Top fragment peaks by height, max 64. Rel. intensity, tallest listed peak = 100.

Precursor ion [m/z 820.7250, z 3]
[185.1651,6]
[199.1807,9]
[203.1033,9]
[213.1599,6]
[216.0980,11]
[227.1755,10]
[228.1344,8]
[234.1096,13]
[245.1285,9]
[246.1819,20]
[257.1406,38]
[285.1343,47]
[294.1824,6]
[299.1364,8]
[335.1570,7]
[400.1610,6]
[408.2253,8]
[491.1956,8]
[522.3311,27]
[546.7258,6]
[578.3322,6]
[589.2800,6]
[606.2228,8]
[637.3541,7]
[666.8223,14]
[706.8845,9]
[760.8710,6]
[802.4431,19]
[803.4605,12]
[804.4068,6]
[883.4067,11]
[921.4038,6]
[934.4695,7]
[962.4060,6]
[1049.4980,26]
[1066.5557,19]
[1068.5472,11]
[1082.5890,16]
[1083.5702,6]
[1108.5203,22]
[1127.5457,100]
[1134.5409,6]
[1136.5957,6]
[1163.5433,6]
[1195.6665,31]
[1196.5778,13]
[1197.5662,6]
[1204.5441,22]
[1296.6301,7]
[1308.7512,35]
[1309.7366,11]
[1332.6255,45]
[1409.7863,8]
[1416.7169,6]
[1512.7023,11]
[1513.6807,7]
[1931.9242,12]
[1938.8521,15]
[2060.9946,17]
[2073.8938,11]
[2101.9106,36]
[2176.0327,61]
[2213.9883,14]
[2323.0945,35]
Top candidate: HFNEYRDELKPFMDDYLVK isolated at M+1 (0.90)
Modifications: none | Theoretical neutral mass: 2458.1627 Da | Matched intensity: 40% | Species: Danio rerio | Order taken from the database: H1-F2, Y5-D7, E8-L9, P11-F12, M13-D14, Y16-L17, V18-K19
Fragment annotation:
m/z 246.1819: y2 +VK
m/z 522.3311: y4 +YL
m/z 637.3541: y5 +D
m/z 883.4067: y7 +MD
m/z 1127.5457: y9 +PF
m/z 1931.9242: y15
m/z 2060.9946: y16 +E
m/z 285.1343: b2 +HF
m/z 962.4060: b7
m/z 1204.5441: b9 +EL
m/z 1332.6255: b10 +K
m/z 666.8223: b10²⁺
m/z 2213.9883: b17
m/z 257.1406: a2
m/z 491.1956: int PFMD
m/z 606.2228: int PFMDD

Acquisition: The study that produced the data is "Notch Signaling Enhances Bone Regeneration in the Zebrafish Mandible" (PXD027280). Organism: Danio rerio. Experimental condition: material: regenerating mandible tissue. Digest: trypsin. For these measurements the instrument was Q Exactive HF. Charge deconvolution was applied to those fragments whose charge was readable.